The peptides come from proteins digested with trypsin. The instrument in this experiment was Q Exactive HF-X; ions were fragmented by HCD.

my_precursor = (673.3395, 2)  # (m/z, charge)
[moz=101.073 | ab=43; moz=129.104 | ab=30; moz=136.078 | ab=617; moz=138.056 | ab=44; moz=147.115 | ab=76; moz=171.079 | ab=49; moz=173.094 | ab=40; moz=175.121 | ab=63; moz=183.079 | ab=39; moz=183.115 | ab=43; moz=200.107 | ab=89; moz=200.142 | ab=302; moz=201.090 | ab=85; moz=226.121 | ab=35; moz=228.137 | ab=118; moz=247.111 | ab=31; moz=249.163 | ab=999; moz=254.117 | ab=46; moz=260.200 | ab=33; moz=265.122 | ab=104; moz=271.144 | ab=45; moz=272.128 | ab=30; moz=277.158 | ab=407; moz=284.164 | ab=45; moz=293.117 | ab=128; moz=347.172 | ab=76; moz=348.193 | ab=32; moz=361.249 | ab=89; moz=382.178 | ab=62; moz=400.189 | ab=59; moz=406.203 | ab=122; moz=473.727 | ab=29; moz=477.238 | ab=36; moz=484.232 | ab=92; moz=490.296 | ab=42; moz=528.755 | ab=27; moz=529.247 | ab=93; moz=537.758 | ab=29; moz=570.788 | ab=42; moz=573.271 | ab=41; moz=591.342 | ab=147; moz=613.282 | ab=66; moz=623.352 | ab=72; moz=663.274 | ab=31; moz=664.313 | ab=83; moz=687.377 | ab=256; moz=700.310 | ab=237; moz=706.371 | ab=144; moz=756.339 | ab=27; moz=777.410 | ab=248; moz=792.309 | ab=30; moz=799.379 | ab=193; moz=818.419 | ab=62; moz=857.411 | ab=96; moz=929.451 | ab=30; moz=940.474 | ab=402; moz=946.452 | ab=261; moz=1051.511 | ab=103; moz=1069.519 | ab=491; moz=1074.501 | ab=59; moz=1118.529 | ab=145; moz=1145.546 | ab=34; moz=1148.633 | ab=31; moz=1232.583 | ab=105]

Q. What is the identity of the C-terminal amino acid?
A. Lysine (K).

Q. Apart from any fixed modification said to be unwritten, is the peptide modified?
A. None to report.

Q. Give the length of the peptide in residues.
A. Number of residues: 12.

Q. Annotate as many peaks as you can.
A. 200.14 is a2, 687.38 is y6, 1118.53 is y10, 228.14 is b2, 147.12 is y1, 382.18 is b4-H2O, 818.42 is y7, 400.19 is b4, 101.07 is imm(Q), 477.24 is y4, 348.19 is y3, 129.10 is y1-H2O, 929.45 is y8-NH3, 756.34 is b7

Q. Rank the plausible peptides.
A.
1) NLGDQMPLENSK | 90%

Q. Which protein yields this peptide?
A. Aldo/keto reductase (KIJ12_08035, A0A9Q3XTG4, Leuconostoc gasicomitatum), residues 35 to 46; the same sequence is also encoded elsewhere (other genes: 1).